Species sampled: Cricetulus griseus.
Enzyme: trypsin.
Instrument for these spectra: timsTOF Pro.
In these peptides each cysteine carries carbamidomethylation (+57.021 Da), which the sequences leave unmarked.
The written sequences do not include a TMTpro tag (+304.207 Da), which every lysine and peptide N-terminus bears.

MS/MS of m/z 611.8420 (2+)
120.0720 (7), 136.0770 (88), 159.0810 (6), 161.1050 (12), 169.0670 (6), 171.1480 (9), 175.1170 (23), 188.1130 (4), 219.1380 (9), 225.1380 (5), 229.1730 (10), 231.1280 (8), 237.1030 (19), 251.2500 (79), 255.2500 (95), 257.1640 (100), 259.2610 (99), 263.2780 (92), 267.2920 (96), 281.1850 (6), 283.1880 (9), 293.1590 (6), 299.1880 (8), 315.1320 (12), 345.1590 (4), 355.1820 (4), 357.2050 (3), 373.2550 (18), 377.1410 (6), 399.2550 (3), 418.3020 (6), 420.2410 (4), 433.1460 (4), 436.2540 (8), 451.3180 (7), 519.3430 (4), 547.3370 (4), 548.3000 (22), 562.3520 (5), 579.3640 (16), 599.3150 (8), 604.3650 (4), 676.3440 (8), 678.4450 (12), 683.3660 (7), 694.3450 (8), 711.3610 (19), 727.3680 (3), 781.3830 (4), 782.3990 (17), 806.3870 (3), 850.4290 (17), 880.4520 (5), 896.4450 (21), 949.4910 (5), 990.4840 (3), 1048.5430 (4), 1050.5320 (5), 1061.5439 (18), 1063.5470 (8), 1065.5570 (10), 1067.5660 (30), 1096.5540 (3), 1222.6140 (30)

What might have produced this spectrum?
LEGMDVVR 95%

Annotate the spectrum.
m/z 175.12: y1
m/z 257.16: y2-NH3
m/z 373.26: y3
m/z 418.30: b1
m/z 519.34: a2
m/z 547.34: b2
m/z 604.37: b3
m/z 676.34: y6
m/z 850.43: b5
m/z 949.49: b6

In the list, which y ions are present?
y1, y3 and y6.

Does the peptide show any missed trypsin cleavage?
None were missed.

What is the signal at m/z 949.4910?
mz=949.4910; ion=b6; description=the first 6 residues (LEGMDV), charge 1+